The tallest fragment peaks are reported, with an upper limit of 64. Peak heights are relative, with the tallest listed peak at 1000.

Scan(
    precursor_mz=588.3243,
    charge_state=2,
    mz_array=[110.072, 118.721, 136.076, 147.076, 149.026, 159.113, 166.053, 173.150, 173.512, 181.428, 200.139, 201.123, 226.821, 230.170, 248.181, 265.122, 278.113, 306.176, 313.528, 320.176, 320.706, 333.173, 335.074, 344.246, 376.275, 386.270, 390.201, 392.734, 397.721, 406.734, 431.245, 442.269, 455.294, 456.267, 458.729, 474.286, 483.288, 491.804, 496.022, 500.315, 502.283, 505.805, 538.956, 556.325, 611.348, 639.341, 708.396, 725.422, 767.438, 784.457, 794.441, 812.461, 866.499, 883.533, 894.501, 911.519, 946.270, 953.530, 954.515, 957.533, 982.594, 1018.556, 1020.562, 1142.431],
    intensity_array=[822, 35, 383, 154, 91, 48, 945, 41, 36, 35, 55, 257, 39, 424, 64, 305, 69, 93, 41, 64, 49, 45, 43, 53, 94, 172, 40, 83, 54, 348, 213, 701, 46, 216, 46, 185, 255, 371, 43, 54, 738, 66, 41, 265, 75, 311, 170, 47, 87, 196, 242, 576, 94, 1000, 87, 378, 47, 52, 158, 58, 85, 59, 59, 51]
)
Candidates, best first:
  [TMT6plex]-RNPAGSVVM[Oxidation] (99%)
Modifications: a TMT 6/10/11-plex tag on the N-terminus and oxidation on M9
Elemental formula: C46[13C]4H87N14[15N]O15S
Calculated mass: 1174.6331 Da
Explained intensity: 49%
Bond coverage: 6 of 8
Protein match: Pyridoxal kinase (PDXK, O00764)
What each peak is: a7 at 883.533, y1 at 166.053, b6 at 812.461, cleaved tag at 230.170, b7 at 911.519, b6++ at 406.734, y2 at 265.122, precursor-CH4SO++ at 556.325, y2-CH4SO at 201.123, b2-NH3 at 483.288, b6-H2O at 794.441, b7++ at 456.267, b1 at 386.270, b5-NH3 at 708.396, b7-NH3 at 894.501, b8++ at 505.805, b6-H2O++ at 397.721, b2 at 500.315, b5 at 725.422

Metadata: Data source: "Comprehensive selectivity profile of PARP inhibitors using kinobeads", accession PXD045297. Taxonomy: Homo sapiens. Recorded for this sample: material: lysate mix of HEK293, K-562, HepG2 cells and placenta; method: kinobeads pull-down, TMT labelled. The peptides result from digestion with trypsin.